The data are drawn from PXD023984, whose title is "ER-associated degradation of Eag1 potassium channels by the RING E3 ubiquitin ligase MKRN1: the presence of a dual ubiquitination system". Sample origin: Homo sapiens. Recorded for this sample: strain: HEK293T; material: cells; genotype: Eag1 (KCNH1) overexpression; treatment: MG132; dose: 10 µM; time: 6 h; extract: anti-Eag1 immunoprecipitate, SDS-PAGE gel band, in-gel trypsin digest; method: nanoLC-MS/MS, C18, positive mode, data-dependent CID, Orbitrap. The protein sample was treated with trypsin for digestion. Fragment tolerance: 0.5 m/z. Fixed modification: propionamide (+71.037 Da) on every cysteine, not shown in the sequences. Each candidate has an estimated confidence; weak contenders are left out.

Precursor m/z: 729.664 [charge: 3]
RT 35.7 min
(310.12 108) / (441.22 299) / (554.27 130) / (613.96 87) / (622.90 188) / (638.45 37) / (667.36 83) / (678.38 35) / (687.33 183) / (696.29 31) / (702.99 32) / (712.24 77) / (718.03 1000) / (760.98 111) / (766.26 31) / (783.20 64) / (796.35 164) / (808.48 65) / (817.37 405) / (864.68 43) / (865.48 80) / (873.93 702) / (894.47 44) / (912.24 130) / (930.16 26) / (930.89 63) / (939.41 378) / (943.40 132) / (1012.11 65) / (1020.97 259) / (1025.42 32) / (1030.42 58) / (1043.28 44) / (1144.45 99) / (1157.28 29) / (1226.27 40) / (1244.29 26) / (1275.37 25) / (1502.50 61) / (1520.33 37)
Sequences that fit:
1. QTFENYEMNSFEILMYK (99%)
Mods: none | Backbone bonds with an ion: 10 of 16 | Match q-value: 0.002 | Observed mass: 2185.970 Da | Stretches of unproven order: Q1-Y6, Y16-K17
Peak labels: 310.12 = y2 +YK | 441.22 = y3 +M | 554.27 = y4 +L | 667.36 = y5 +I | 796.35 = y6 +E | 943.40 = y7 +F | 1030.42 = y8 +S | 1144.45 = y9 +N | 638.45 = y10²⁺ +M | 702.99 = y11²⁺ +E | 783.20 = b6 | 912.24 = b7 +E | 1043.28 = b8 +M | 1157.28 = b9 +N | 1244.29 = b10 +S | 622.90 = b10²⁺ | 696.29 = b11²⁺ +F | 760.98 = b12²⁺ +E | 817.37 = b13²⁺ +I | 873.93 = b14²⁺ +L | 939.41 = b15²⁺ +M | 766.26 = b6-NH3 | 1025.42 = b8-H2O | 613.96 = b10-H2O²⁺ | 687.33 = b11-H2O²⁺ | 1502.50 = b12-H2O | 808.48 = b13-H2O²⁺ | 1020.97 = b16²⁺ or y16-H2O²⁺